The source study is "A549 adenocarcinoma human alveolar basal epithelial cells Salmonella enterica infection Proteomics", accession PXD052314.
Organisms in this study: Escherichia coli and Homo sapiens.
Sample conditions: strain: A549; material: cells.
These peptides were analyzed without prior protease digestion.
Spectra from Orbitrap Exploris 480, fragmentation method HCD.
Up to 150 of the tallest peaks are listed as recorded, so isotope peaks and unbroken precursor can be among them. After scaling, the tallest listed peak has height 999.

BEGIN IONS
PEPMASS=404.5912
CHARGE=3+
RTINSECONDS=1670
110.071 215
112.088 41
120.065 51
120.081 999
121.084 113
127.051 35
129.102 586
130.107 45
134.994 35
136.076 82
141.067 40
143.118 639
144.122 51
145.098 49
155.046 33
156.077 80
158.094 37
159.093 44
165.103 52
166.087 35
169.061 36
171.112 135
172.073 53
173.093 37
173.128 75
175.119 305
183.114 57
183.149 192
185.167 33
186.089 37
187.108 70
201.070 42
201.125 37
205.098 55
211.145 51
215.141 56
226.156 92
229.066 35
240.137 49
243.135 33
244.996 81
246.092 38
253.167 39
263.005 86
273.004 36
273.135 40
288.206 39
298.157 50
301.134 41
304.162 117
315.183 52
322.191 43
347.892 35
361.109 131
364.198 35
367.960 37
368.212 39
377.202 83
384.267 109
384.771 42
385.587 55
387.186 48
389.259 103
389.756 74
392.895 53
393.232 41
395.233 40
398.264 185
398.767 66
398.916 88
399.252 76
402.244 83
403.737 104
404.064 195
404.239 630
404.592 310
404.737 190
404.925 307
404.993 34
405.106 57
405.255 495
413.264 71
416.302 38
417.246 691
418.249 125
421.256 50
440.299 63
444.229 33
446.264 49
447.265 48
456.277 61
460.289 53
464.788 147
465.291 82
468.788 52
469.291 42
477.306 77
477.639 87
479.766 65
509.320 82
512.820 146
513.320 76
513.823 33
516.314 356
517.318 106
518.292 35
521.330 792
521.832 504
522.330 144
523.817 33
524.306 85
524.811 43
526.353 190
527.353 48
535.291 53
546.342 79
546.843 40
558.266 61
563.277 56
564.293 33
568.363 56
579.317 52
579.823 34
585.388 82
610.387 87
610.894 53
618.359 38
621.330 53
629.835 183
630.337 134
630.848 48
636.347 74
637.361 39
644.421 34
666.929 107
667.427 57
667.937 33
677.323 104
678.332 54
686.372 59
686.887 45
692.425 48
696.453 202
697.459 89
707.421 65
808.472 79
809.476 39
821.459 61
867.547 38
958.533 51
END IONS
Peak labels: [(175.119, "y1"), (304.162, "y2"), (417.246, "y3"), (516.314, "y4"), (464.788, "y7++"), (521.330, "y8++"), (347.892, "y8+++"), (385.587, "y9+++"), (171.112, "b2"), (440.299, "b4"), (568.363, "b5"), (696.453, "b6"), (398.264, "b7++"), (158.094, "y1-NH3"), (456.277, "y7-NH3++"), (512.820, "y8-NH3++"), (389.259, "b7-H2O++"), (143.118, "a2"), (398.916, "parent-NH3+++"), (404.592, "parent+++"), (413.264, "internal RQK"), (112.088, "immonium R-NH3"), (144.122, "a2 isotope"), (398.767, "b7++ isotope"), (399.252, "parent-NH3+++ isotope"), (404.925, "parent+++ isotope"), (418.249, "y3 isotope"), (465.291, "y7++ isotope"), (513.320, "y8-NH3++ isotope"), (513.823, "y8-NH3++ 2nd isotope"), (517.318, "y4 isotope"), (521.832, "y8++ isotope"), (522.330, "y8++ 2nd isotope"), (697.459, "b6 isotope")]
Proposed sequence: GLIRQKVLER
P(correct): 0.99
Also possible: n/a
Molecular formula: C53H98N18O14 | Monoisotopic mass: 1210.7510 Da | Intensity explained: 39% | Bond coverage: 9 of 9 | Source protein: Ubiquitin-conjugating enzyme E2 Z (UBE2Z, Q9H832) | Position in protein: 318-327 | Neutral mass: 1210.752 Da | Residues the ladder does not order: none